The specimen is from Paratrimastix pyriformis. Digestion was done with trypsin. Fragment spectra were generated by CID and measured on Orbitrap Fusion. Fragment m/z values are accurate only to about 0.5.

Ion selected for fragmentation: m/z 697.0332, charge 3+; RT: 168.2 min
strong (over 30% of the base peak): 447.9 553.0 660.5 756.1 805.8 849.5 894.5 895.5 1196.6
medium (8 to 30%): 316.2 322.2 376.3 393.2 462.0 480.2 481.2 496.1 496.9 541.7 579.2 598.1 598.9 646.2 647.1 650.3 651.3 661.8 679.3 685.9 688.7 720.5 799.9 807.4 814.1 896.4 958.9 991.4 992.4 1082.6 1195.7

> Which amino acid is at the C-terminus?
Arginine, symbol R.

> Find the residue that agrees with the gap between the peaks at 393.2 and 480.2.
For a gap of 87.0, the match is serine (S), with residue mass 87.0.

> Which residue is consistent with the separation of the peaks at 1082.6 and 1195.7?
Spacing 113.1 -> leucine or isoleucine (L/I), residue mass 113.1.

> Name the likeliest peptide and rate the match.
(+229.16)-MTVVFDC(+57.02)LPFAVSAFR 0.99

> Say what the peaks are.
  322.2 y2
  393.2 y3
  447.9 y8^2
  480.2 y4
  579.2 y5
  650.3 y6
  660.5 b4
  720.5 b10^2
  756.1 b11^2
  805.8 b12^2
  807.4 b5
  894.5 y8
  895.5 y8 isotope
  1082.6 b7
  1195.7 b8

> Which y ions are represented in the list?
y2, y3, y4, y5, y6 and y8.

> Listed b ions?
b4, b5, b7, b8, b10, b11 and b12.

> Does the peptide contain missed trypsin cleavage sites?
It has none.

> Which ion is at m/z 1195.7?
m/z 1195.7 corresponds to b8, i.e. the first 8 residues (MTVVFDCL), charge 1+.